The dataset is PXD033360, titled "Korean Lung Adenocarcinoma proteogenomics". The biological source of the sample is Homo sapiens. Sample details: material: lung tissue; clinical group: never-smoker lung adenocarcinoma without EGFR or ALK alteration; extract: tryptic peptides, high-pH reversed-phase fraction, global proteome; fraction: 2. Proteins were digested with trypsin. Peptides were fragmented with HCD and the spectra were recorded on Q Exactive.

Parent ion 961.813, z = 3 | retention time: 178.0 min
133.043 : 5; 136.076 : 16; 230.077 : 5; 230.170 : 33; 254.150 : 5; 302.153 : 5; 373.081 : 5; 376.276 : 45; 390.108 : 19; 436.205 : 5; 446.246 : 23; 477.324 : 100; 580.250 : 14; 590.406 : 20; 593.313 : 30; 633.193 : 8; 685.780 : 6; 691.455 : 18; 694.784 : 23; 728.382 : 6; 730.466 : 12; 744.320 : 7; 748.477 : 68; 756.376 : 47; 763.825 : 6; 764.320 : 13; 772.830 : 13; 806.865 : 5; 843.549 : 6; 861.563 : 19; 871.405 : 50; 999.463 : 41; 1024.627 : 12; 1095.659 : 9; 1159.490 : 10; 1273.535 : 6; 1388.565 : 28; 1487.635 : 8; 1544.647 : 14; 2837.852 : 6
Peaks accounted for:
376.276 → y1+ +K[+229.1629]
477.324 → y2+ +T
590.406 → y3+ +I
691.455 → y4+ +T
748.477 → y5+ +G
861.563 → y6+ +L
1024.627 → y7+ +Y
1095.659 → y8+ +A
446.246 → b2+ +[+229.1629]-TD
593.313 → b3+ +F
756.376 → b4+ +Y
871.405 → b5+ +D
999.463 → b6+ +Q
1159.490 → b7+ +C[+57.0215]
1273.535 → b8+ +N
1388.565 → b9+ +D
1487.635 → b10+ +V
1544.647 → b11+ +G
730.466 → y5-H2O+
843.549 → y6-H2O+
728.382 → a4+
230.077 → internal-ND
302.153 → internal-GLM
390.108 → internal-C[+57.0215]ND
133.043 → imm(C(cam))
136.076 → imm(Y)
230.170 → whole tag
ID: [+229.1629]-TDFYDQC[+57.0215]NDVGLMAYLGTITK[+229.1629]
Estimated probability: 0.99
Modifications: a TMT 6/10/11-plex tag on the N-terminus, carbamidomethylation on C7 and a TMT 6/10/11-plex tag on K21; Monoisotopic mass: 2882.4236 Da; Intensity explained: 85%; Backbone bonds with an ion: 18 of 20; Protein: COP9 signalosome complex subunit 6 (COPS6, Q7L5N1); Residues whose order the peaks leave open: T1-D2, L12-M13